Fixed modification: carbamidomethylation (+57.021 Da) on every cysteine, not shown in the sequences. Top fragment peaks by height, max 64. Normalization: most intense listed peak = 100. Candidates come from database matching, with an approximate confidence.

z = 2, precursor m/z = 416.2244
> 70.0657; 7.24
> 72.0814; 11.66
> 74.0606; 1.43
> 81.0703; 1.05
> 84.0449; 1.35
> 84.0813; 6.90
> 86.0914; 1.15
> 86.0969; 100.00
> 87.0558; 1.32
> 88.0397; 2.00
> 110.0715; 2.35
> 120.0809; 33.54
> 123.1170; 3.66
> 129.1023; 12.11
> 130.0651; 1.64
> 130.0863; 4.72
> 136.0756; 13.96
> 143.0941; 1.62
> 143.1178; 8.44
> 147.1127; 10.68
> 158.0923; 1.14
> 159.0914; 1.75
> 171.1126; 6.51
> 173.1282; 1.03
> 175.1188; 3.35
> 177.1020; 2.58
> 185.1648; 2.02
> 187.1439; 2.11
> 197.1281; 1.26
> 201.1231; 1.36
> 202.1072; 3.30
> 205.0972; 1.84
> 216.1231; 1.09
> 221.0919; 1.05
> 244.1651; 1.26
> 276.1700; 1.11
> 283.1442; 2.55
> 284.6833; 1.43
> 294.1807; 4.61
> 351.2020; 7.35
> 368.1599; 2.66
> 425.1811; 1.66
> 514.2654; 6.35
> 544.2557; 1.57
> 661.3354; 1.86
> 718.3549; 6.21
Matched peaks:
- y1 +K, 147.11
- y2 +F, 294.18
- y3 +G, 351.20
- y4 +Y, 514.27
- y5 +F, 661.34
- y6 +G, 718.35
- b2 +LG, 171.11
- y1-H2O, 129.10
- y1-NH3, 130.09
- y2-H2O, 276.17
- a2, 143.12
- GF-CO internal, 177.10
- GF internal, 205.10
- YG internal, 221.09
- GFY internal, 368.16
- GFYG internal, 425.18
- imm(K-NH3), 84.08
- imm(L/I), 86.10
- imm(F), 120.08
- imm(Y), 136.08
Hits:
  LGFYGFK (confident)
Mods: none
Elemental formula: C43H58N8O9
Calculated mass: 830.4327 Da
Error: +1.9 ppm
Share of listed intensity explained: 79%
Measured neutral mass: 830.434 Da

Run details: The peptides come from proteins digested with trypsin. MS/MS on Q Exactive, fragmentation by HCD.